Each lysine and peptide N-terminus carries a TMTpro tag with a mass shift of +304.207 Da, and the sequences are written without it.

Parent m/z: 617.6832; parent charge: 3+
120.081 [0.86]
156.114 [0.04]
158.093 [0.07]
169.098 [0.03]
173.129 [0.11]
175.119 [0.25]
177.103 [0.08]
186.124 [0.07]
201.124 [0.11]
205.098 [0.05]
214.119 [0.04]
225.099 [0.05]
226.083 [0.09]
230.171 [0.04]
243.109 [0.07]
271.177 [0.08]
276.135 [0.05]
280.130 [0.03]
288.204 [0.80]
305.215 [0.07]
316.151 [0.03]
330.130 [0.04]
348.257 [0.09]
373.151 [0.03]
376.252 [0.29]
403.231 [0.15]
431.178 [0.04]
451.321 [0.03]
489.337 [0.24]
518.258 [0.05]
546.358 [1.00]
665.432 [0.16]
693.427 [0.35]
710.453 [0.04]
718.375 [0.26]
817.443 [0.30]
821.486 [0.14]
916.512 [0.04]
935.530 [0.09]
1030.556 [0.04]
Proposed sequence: ALGFQNVVTVDDLR (very high)
Modified residues: only the fixed ones | Elemental formula: C76[13C]7H136N20[15N]2O25 | Precursor error: +3.0 ppm | Matched intensity: 94% | Backbone bonds with an ion: 12 of 13 | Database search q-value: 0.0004 | Species: Rattus norvegicus | Measured neutral mass: 1850.028 Da | Residues the ladder does not order: T9-V10
What each peak is: b3 = 546.358; imm. F = 120.081; y2 = 288.204; b4 = 693.427; y7 = 817.443; b1 = 376.252; y6 = 718.375; y1 = 175.119; b2 = 489.337; a4 = 665.432; y3 = 403.231; b5 = 821.486; internal-VT = 201.124; internal-VT-CO = 173.129; b6 = 935.530; a1 = 348.257; internal-GF-CO = 177.103; y2-NH3 = 271.177; internal-NV-CO = 186.124; internal-QN = 243.109; y1-NH3 = 158.093; tag ion = 305.215; y4 = 518.258; internal-GF = 205.098; internal-FQ = 276.135; internal-VDD = 330.130; y9 = 1030.556; y8 = 916.512; internal-TVDD = 431.178; internal-NV = 214.119; internal-TVD = 316.151

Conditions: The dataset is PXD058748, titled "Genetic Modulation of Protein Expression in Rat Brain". Species sampled: Rattus norvegicus. The sample: material: whole brain. For digestion, trypsin was used. Spectra were recorded on Orbitrap Fusion using HCD fragmentation.